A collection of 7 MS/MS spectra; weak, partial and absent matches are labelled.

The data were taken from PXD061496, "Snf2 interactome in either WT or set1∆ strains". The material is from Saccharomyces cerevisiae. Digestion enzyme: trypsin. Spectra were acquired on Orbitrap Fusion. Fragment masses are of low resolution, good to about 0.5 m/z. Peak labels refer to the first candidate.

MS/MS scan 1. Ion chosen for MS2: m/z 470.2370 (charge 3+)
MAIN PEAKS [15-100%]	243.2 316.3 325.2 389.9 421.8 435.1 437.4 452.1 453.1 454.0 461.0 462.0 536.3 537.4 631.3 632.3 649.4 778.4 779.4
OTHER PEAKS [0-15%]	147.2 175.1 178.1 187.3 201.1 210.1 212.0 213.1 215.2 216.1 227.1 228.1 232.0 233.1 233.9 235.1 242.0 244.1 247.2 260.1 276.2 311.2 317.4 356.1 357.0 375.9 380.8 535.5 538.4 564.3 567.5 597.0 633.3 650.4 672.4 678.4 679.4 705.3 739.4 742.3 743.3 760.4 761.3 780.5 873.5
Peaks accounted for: 147.2 [y1], 276.2 [y2], 631.3 [y5], 316.3 [y5(2+)], 760.4 [y6], 873.5 [y7], 437.4 [y7(2+)], 536.3 [b4], 649.4 [b5], 325.2 [b5(2+)], 778.4 [b6], 389.9 [b6(2+)], 567.5 [b9(2+)], 742.3 [y6-18], 380.8 [y6(2+) or b6-18(2+)], 537.4 [b4 iso1], 632.3 [y5 iso1], 650.4 [b5 iso1], 761.3 [y6 iso1], 779.4 [b6 iso1]
Putative peptide: D(+57.02)HLIIEPEEEK, outside chance, 30% or DH(+57.02)LIIEPEEEK, outside chance, 20% or (+57.02)-DHLIIEPEEEK, outside chance, 15%

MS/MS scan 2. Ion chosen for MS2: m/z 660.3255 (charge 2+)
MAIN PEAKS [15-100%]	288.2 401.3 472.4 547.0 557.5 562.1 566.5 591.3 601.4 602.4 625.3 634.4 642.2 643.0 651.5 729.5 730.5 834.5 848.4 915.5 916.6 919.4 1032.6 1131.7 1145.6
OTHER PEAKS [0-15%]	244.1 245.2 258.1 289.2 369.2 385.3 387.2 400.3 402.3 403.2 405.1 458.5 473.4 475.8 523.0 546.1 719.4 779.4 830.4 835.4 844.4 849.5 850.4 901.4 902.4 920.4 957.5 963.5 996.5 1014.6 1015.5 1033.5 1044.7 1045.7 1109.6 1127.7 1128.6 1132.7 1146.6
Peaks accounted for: 288.2 [y2], 401.3 [y3], 472.4 [y4], 601.4 [y5], 729.5 [y6], 915.5 [y7], 458.5 [y7(2+)], 1044.7 [y8], 523.0 [y8(2+)], 1131.7 [y9], 566.5 [y9(2+)], 405.1 [b4], 591.3 [b5], 719.4 [b6], 848.4 [b7], 919.4 [b8], 1032.6 [b9], 1145.6 [b10], 557.5 [y9-18(2+)], 258.1 [b3-18], 387.2 [b4-18], 830.4 [b7-18], 901.4 [b8-18], 1014.6 [b9-18], 1127.7 [b10-18], 651.5 [parent-18(2+)], 402.3 [y3 iso1], 473.4 [y4 iso1], 602.4 [y5 iso1], 730.5 [y6 iso1], 849.5 [b7 iso1], 916.6 [y7 iso1], 920.4 [b8 iso1], 1033.5 [b9 iso1], 1045.7 [y8 iso1], 1132.7 [y9 iso1], 1146.6 [b10 iso1]
Putative peptide: STSEE(+57.02)QEALLR, probable, 90%

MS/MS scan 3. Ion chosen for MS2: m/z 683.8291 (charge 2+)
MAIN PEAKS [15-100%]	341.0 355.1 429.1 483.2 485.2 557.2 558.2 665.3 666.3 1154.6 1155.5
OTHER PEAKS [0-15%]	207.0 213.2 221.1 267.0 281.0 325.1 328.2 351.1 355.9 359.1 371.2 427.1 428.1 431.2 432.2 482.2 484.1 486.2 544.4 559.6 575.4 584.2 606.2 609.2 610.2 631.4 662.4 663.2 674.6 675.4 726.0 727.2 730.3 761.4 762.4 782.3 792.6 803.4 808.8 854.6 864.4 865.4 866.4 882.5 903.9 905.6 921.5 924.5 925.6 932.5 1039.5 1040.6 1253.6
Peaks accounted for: 575.4 [y5], 761.4 [y6], 924.5 [y7], 1039.5 [y8], 1154.6 [y9], 1253.6 [y10], 213.2 [b2], 328.2 [b3], 606.2 [b5], 792.6 [b6], 921.5 [b7], 762.4 [y6 iso1], 925.6 [y7 iso1], 1040.6 [y8 iso1], 1155.5 [y9 iso1]
Putative peptide: IVDDYWES(+27.99)LAK, favoured, 75%

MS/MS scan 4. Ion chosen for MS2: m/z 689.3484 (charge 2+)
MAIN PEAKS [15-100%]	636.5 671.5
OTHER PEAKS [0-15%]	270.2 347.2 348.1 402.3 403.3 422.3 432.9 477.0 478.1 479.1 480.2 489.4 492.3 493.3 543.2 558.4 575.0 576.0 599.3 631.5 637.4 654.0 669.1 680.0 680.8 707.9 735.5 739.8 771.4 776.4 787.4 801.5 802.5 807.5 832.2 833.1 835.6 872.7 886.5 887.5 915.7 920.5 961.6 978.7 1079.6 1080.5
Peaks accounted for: 492.3 [y4], 1079.6 [y9], 543.2 [b4], 886.5 [b7], 493.3 [y4 iso1], 887.5 [b7 iso1], 1080.5 [y9 iso1]
Putative peptide: (+57.02)-IKDEIDDPFTK, outside chance, 30%

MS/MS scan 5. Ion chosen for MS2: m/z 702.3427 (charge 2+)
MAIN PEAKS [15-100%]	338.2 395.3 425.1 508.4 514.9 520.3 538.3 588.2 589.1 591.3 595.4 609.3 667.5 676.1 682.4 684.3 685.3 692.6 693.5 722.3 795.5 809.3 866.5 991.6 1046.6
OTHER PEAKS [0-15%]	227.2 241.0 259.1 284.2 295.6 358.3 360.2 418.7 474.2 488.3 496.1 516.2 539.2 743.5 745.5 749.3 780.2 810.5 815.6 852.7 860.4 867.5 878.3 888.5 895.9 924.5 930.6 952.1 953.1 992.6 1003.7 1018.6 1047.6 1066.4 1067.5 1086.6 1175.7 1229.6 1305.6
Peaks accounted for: 338.2 [y2], 395.3 [y3], 508.4 [y4], 595.4 [y5], 682.4 [y6], 795.5 [y7], 866.5 [y8], 425.1 [b4], 538.3 [b5], 722.3 [b7], 809.3 [b8], 1066.4 [b11], 1229.6 [b12], 520.3 [b5-18], 591.3 [b6-18], 609.3 [b6 or y11(2+)], 693.5 [parent-18(2+)], 539.2 [b5 iso1], 810.5 [b8 iso1], 867.5 [y8 iso1], 1067.5 [b11 iso1]
Putative peptide: EGSEIAISSLGYR + a sodium ion in place of a proton (+21.982 Da) (site open), probable, 90%

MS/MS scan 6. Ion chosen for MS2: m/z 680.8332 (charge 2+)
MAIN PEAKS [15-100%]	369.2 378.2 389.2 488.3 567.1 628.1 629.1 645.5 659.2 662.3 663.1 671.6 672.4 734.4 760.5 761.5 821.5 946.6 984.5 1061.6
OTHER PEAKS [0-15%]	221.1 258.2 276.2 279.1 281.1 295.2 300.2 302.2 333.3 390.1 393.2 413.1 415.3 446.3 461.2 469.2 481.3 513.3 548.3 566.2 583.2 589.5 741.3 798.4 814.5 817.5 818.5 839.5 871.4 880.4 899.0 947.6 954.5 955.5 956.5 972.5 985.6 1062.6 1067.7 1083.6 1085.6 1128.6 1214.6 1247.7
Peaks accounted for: 276.2 [y2], 389.2 [y3], 488.3 [y4], 589.5 [y5], 760.5 [y7], 946.6 [y8], 1061.6 [y9], 1247.7 [y11], 300.2 [b3], 415.3 [b4], 972.5 [b9], 1085.6 [b10], 1214.6 [b11], 258.2 [y2-18], 583.2 [b5-18], 954.5 [b9-18], 955.5 [b9-17], 1067.7 [b10-18], 671.6 [parent-18(2+)], 390.1 [y3 iso1], 761.5 [y7 iso1], 947.6 [y8 iso1], 956.5 [b9-17 iso1], 1062.6 [y9 iso1]
Putative peptide: LGEDE(+57.02)GNTVLEK, favoured, 75%

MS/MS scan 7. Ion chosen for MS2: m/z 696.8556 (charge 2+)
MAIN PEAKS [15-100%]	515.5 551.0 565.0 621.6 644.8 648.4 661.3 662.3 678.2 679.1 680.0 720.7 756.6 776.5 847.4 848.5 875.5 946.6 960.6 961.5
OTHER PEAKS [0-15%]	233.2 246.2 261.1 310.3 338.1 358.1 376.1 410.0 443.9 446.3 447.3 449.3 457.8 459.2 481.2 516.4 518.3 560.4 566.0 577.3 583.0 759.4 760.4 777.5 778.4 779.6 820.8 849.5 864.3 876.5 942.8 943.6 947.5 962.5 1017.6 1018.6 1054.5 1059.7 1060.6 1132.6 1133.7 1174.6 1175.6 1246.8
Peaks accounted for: 246.2 [y2], 446.3 [y4], 875.5 [y8], 946.6 [y9], 1017.6 [y10], 1132.6 [y11], 261.1 [b2], 376.1 [b3], 447.3 [b4], 518.3 [b5], 947.5 [b9], 1246.8 [b12], 358.1 [b3-18], 233.2 [a2], 876.5 [y8 iso1], 1018.6 [y10 iso1], 1133.7 [y11 iso1]
Putative peptide: M(+15.99)LDAAS(+27.99)SQVSIVK, outside chance, 35%